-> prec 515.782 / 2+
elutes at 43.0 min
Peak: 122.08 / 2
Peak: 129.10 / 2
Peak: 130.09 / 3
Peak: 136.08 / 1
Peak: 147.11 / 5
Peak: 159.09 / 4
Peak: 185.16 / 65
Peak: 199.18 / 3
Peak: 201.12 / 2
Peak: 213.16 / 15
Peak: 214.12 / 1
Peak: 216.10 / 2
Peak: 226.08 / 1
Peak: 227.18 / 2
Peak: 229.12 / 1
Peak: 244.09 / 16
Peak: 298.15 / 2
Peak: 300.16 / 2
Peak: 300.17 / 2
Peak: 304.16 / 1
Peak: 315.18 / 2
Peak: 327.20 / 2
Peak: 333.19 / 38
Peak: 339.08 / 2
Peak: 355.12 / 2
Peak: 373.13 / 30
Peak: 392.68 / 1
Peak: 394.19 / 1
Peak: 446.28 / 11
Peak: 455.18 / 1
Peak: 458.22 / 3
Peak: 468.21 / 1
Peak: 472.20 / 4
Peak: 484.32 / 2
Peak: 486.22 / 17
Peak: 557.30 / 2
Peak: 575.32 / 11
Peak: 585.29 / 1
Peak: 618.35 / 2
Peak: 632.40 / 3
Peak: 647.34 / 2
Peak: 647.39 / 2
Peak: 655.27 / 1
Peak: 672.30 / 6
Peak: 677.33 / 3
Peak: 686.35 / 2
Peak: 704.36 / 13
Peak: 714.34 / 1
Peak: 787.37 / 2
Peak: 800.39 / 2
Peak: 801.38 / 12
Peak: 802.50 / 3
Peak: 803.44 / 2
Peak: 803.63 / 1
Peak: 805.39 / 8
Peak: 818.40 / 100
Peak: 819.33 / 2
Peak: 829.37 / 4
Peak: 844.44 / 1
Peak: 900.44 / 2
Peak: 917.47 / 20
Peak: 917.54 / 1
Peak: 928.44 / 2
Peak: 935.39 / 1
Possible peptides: {"LVNEEIWK": 0.99}
PTMs: none; Molecular formula: C48H75N11O14; Calculated monoisotopic mass: 1029.5495 Da; Intensity explained: 83%; Backbone bonds with an ion: 7 of 7; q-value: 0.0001; Source protein: Alanine--tRNA ligase (alaS, P67010); Residues the ladder does not order: none
Fragment ions: 129.10 [y_1-H2O], 130.09 [y_1-NH3], 147.11 [y_1], 159.09 [Imm-W], 185.16 [a_2], 213.16 [b_2], 214.12 [internal-VN], 216.10 [internal-NE-CO], 226.08 [internal-NE-H2O], 244.09 [internal-NE], 300.17 [internal-IW], 315.18 [y_2-H2O], 327.20 [b_3], 333.19 [y_2], 355.12 [internal-NEE-H2O], 373.13 [internal-NEE], 446.28 [y_3], 472.20 [internal-VNEE], 486.22 [internal-NEEI], 557.30 [y_4-H2O], 575.32 [y_4], 585.29 [b_5], 686.35 [y_5-H2O], 704.36 [y_5], 800.39 [y_6-H2O], 801.38 [y_6-NH3], 818.40 [y_6], 900.44 [y_7-NH3], 917.47 [y_7]

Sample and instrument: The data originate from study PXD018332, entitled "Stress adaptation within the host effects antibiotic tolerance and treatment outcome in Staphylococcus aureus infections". The sample was prepared from Staphylococcus aureus. Sample details: extract: insoluble protein fraction, trypsin digest. Enzymatic digestion was performed using trypsin. Measured on Q Exactive.